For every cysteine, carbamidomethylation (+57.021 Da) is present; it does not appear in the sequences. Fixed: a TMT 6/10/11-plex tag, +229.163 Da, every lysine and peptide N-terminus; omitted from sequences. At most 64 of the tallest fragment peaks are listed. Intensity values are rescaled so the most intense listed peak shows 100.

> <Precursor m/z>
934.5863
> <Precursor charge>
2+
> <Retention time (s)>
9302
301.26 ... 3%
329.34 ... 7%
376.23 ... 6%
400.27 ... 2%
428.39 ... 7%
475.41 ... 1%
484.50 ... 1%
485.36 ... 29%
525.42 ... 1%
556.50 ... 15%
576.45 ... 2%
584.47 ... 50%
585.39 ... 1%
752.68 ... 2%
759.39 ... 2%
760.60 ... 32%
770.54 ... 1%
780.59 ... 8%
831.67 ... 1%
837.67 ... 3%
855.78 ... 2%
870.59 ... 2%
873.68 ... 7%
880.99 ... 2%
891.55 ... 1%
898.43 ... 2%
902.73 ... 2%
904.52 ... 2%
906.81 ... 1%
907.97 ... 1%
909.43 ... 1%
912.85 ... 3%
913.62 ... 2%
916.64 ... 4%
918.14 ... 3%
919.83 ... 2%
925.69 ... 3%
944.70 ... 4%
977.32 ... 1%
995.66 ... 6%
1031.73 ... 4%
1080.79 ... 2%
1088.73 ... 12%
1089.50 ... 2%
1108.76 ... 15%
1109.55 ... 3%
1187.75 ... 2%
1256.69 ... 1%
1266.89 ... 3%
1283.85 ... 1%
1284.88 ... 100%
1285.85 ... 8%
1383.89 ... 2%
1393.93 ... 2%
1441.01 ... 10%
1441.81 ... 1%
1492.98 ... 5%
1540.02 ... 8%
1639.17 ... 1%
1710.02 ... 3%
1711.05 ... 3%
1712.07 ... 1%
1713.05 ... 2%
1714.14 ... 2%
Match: VVGVPVGSALPSTVK
Confidence: near certain, 99%
Next best: none
Modified residues: only the fixed ones
Molecular formula: C80[13C]8H152N18[15N]2O23
Calculated mass: 1867.1548 Da
Precursor mass error: +1.7 ppm
Share of listed intensity explained: 84%
Cleavages seen: 12 of 14
Source protein: YEATS domain-containing protein 2 (YEATS2, Q9ULM3)
Neutral mass: 1867.158 Da
Residues the ladder does not order: P5-V6, P11-S12
Marked peaks: 301.26 a1, 329.34 b1, 376.23 y1, 428.39 b2, 475.41 y2, 485.36 b3, 556.50 a4, 576.45 y3, 584.47 b4, 585.39 b4 isotope, 760.60 y5, 780.59 b6, 837.67 b7, 873.68 y6, 925.69 parent-H2O++, 944.70 y7, 995.66 b9, 1031.73 y8, 1088.73 y9, 1108.76 b10, 1266.89 y11-H2O, 1284.88 y11, 1285.85 y11 isotope, 1383.89 y12, 1393.93 b13, 1441.01 y13, 1492.98 b14, 1540.02 y14

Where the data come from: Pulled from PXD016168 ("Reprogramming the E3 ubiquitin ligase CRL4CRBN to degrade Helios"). Sample: Homo sapiens. The sample: run type: fraction series; strain: Jurkat; material: cells; health: T-cell acute lymphoblastic leukemia cell line; time: 4 hours; tmt channels: vehicle (DMSO) x3, ALV1 1 µM, ALV2 1 µM; fraction: 19. The digesting enzyme was trypsin. Spectra were acquired by CID fragmentation; the instrument was Orbitrap Fusion Lumos. Fragment tolerance: 0.5 m/z.